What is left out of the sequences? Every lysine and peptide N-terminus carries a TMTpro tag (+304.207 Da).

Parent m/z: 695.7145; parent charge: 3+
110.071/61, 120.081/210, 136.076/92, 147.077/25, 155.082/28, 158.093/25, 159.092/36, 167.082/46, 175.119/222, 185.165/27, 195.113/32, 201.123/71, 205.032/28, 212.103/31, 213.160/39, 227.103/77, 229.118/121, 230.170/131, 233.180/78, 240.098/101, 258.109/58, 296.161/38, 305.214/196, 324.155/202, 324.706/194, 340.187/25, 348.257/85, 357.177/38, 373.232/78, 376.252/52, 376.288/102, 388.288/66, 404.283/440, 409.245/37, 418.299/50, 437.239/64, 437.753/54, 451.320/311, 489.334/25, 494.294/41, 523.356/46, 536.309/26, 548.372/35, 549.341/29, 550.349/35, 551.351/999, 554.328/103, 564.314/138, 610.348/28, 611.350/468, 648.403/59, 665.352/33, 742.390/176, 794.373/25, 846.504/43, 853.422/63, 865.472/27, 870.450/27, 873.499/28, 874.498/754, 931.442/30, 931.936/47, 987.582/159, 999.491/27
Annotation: y1 +K 451.320, y2 +C 554.328, y3 +G 611.350, y4 +M 742.390, y5 +Q 870.450, y6 +E 999.491, b1 +V 404.283, b2 +F 551.351, b3 +P 648.403, b5 +PE 874.498, b6 +I 987.582, y5-NH3 853.422, a1 376.288, a2 523.356, a5 846.504, internal-IV-CO 185.165, internal-PP 195.113, internal-VE-CO 201.123, internal-IV 213.160, internal-PE 227.103, internal-VE 229.118, internal-EQ-H2O 240.098, internal-EQ 258.109, internal-PPE 324.155, internal-PEI 340.187, internal-VEQ 357.177, internal-PPEI 437.239, internal-PPEIV 536.309, internal-PPEIVE 665.352, Imm-F 120.081, cleaved tag 305.214
Peptide: VFPPEIVEQMGCK, 0.99
PTMs: only the fixed ones
Intensity explained: 72%
Cleavages seen: 11 of 12
Protein match: Vesicle-fusing ATPase (NSF, P46459)
Taxon: Homo sapiens

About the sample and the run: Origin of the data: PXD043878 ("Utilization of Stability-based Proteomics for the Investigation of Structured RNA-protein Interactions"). Sample species: Homo sapiens. The sample: strain: LNCaP; material: nuclear lysate. The digestion used trypsin. Recorded with HCD fragmentation (instrument: Orbitrap Exploris 480).